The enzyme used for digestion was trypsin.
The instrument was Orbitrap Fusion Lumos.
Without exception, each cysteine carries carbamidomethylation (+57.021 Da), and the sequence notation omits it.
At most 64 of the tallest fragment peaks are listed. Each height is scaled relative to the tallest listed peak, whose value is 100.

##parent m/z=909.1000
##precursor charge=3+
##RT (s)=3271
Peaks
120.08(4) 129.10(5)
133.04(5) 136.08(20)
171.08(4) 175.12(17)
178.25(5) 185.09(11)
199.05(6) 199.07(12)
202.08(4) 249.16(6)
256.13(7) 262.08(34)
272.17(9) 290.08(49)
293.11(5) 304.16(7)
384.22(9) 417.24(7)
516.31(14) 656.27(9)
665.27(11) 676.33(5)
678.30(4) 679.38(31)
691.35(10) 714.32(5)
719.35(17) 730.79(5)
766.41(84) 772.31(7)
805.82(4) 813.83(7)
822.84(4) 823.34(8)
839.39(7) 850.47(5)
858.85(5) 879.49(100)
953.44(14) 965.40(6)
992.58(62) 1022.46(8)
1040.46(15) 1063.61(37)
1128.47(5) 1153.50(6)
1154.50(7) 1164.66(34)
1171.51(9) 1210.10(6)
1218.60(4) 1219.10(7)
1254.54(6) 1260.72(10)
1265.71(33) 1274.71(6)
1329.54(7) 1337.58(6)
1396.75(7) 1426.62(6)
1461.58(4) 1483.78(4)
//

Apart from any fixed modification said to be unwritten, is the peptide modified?
None to report.

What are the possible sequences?
CEPGTKYEYNSMTTAILSYVLER 99%

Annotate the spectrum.
y7 = 879.49; y6 = 766.41; y8 = 992.58; b2 = 290.08; y9 = 1063.61; a2 = 262.08; y10 = 1164.66; y11 = 1265.71; y5 = 679.38; Y immonium = 136.08; y1 = 175.12; y4 = 516.31; b11²⁺ = 665.27; b6-NH3 = 656.27; int PGTK = 384.22; b14-H2O²⁺+i = 823.34; y3 = 417.24; y21²⁺+i = 1219.10; y2 = 304.16; b11 = 1329.54; int PGT = 256.13; b13-H2O²⁺ = 772.31; y12 = 1396.75; b8 = 965.40; y21-NH3²⁺ = 1210.10; b12²⁺ = 730.79; int YE = 293.11; b15-NH3²⁺ = 858.85; int PGTKYE = 676.33; b9 = 1128.47; a1 = 133.04; int NS = 202.08; b14-H2O²⁺ = 822.84; y21²⁺ = 1218.60; y13 = 1483.78

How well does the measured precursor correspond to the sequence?
The theoretical m/z is 909.0998, which gives an error of +0.2 ppm.